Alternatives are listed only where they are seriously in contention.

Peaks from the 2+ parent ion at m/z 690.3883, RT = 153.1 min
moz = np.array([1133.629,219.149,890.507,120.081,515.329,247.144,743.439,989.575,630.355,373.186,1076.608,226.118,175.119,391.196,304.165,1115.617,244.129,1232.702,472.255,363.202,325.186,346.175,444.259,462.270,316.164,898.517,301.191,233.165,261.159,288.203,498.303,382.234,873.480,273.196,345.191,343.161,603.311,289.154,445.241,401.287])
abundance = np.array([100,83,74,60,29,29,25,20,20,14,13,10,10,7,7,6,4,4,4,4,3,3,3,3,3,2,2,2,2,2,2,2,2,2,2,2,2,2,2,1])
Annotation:
Imm-F: 120.08
y1: 175.12
a2: 219.15
int. VGS-H2O: 226.12
int. FI-CO: 233.17
int. VGS: 244.13
b2: 247.14
int. FI: 261.16
y2: 288.20
b3: 304.17
int. IDN: 343.16
a4: 363.20
b4-H2O: 373.19
b4: 391.20
y3: 401.29
b5-H2O: 472.26
y4-NH3: 498.30
y4: 515.33
y5: 630.36
y6: 743.44
y7-NH3: 873.48
y7: 890.51
y8: 989.58
y9: 1076.61
y10-H2O: 1115.62
y10: 1133.63
y11: 1232.70
Potential peptides:
1. FVGSVFIDNLLR - 99%
Modifications: none
Precursor error: +0.8 ppm
Matched intensity: 95%
Cleavages seen: 11 of 11
Order taken from the database: none

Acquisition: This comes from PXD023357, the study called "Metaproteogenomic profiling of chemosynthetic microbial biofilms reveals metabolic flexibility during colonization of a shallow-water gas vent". Proteins extracted in Laemmli buffer with DTT, sonication, 95 °C, then urea; SDS-PAGE in-gel tryptic digest; label-free nanoLC-MS/MS on C18 with Q Exactive HF, data-dependent top-20 HCD; X!Tandem search against metagenomes. Conditions of this sample: organism: microbial mat metagenome (Epsilon- and Gammaproteobacteria); material: filamentous microbial biofilm; setting: shallow-water marine gas vent, about 3 m depth; extract: total protein, Laemmli buffer and urea, in-gel trypsin digest; method: label-free nanoLC-MS/MS, C18, Q Exactive HF, data-dependent acquisition. Proteins were subjected to digestion with trypsin.